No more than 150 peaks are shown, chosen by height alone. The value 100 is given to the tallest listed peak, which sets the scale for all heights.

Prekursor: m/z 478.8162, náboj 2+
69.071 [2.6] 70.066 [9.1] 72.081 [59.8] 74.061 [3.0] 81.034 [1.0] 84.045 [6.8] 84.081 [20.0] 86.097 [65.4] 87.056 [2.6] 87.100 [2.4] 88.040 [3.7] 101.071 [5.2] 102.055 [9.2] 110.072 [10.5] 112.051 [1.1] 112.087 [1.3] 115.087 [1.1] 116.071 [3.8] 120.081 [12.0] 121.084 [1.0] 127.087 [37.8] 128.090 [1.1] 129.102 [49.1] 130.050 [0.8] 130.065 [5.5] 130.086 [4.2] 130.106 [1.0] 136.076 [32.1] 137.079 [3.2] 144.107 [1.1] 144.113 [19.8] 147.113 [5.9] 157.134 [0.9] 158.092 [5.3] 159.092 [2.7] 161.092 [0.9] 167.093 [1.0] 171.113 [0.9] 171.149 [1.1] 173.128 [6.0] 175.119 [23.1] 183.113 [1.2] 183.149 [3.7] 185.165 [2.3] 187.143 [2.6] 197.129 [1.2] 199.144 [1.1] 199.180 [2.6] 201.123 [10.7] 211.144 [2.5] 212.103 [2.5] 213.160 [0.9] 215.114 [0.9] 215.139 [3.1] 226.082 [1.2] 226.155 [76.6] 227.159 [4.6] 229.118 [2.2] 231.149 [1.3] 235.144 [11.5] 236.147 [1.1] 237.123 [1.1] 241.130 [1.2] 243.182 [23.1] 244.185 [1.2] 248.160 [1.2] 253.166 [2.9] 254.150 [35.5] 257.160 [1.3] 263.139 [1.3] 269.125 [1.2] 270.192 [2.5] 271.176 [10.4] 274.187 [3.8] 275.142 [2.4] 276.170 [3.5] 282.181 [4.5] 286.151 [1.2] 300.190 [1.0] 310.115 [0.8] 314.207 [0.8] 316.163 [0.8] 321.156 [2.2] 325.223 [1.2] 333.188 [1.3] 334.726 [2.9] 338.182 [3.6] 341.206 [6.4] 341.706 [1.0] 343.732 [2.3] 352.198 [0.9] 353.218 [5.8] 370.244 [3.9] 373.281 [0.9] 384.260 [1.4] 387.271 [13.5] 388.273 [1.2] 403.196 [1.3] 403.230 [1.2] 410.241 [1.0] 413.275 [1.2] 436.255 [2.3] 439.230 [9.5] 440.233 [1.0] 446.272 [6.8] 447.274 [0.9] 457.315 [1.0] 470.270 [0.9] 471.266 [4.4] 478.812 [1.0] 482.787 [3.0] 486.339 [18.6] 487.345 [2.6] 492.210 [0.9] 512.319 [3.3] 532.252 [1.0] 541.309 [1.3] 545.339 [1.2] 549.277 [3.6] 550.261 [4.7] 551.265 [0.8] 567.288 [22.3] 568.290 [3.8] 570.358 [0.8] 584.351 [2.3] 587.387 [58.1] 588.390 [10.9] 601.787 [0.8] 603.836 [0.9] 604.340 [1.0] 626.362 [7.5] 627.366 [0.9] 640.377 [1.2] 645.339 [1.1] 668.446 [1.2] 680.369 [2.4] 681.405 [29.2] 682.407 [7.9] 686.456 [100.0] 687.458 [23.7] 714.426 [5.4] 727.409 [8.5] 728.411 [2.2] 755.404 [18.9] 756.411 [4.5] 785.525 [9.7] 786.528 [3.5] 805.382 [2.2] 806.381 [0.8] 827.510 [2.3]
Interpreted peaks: 175.12 (y1 +R); 274.19 (y2 +V); 387.27 (y3 +L); 486.34 (y4 +V); 587.39 (y5 +T); 686.46 (y6 +V); 343.73 (y6^2); 785.53 (y7 +V); 271.18 (b2 +K(+43.01)V); 370.24 (b3 +V); 570.36 (b5 +TV); 158.09 (y1-17); 257.16 (y2-17); 668.45 (y6-18); 334.73 (y6-18^2); 384.26 (y7-18^2); 253.17 (b2-18); 254.15 (b2-17); 353.22 (b3-17); 144.11 (a1); 243.18 (a2); 478.81 (p^2); 171.15 (int. VV-28); 173.13 (int. VT-28); 183.11 (int. VT-18); 185.17 (int. VL-28); 199.14 (int. VV); 201.12 (int. VT); 213.16 (int. VL); 282.18 (int. VVT-18); 300.19 (int. VVT); 314.21 (int. TVL); 413.28 (int. VTVL); 72.08 (V immonium); 74.06 (T immonium); 86.10 (L/I immonium); 112.09 (R-17 immonium); 87.10 (L/I immonium isotope); 244.19 (a2 isotope); 388.27 (y3 isotope); 487.35 (y4 isotope); 588.39 (y5 isotope); 687.46 (y6 isotope); 786.53 (y7 isotope)
Possible identities:
1. K(+43.01)VVTVLVR, 85%
PTMs: carbamylation on K1
Explained intensity: 49%
Bond coverage: 7 of 7
Source protein: Dopamine beta-hydroxylase (DBH, P09172)
Location: 419-426
Protein's organism: Homo sapiens
Measured neutral mass: 955.618 Da

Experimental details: Origin (species): Homo sapiens. Conditions of this sample: strain: SH-SY5Y; material: cells; genotype: stably expressing Tau minigene; treatment: Tau minigene pre-mRNA probe pull-down; extract: RNA antisense purification after UV crosslinking. The protein sample was treated with trypsin for digestion. Instrument = Q Exactive HF; fragmentation = HCD.